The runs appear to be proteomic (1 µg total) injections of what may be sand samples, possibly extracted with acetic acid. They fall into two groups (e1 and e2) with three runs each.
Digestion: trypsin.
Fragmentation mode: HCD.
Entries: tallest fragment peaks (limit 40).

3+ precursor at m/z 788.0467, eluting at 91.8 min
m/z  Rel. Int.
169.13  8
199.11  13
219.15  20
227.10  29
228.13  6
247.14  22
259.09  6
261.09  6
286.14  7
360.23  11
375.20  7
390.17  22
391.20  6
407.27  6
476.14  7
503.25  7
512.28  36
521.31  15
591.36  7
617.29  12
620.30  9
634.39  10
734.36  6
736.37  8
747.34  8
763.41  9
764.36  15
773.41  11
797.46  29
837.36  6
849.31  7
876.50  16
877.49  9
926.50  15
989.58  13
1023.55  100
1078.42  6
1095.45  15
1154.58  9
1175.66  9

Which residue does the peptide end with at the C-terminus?
Lysine, i.e. K.

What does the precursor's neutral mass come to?
By the relation M = (m/z − 1.00728) × 3, M is 2361.118 Da.

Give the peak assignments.
199.11 -> internal PE-CO; 219.15 -> a(2); 227.10 -> internal PE; 228.13 -> internal LN; 247.14 -> b(2); 259.09 -> internal EE; 261.09 -> internal ME; 360.23 -> b(3); 375.20 -> internal LNF; 390.17 -> internal PEY; 391.20 -> internal YLN; 407.27 -> y(3); 476.14 -> internal ENCE; 503.25 -> internal PEYL; 512.28 -> y(8) 2+; 521.31 -> y(4); 617.29 -> internal PEYLN; 620.30 -> b(5); 634.39 -> y(5); 734.36 -> b(6); 764.36 -> internal PEYLNF; 797.46 -> y(6); 837.36 -> b(7); 926.50 -> y(7); 1023.55 -> y(8); 1078.42 -> b(9)-NH3; 1095.45 -> b(9); 1154.58 -> y(9)

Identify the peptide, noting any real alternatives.
VFIMENCEELMPEYLNFIK
Reliability: 0.99
Other contenders: none in contention

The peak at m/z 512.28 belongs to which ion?
m/z 512.28 corresponds to y(8) 2+, i.e. the last 8 residues (PEYLNFIK), charge 2+.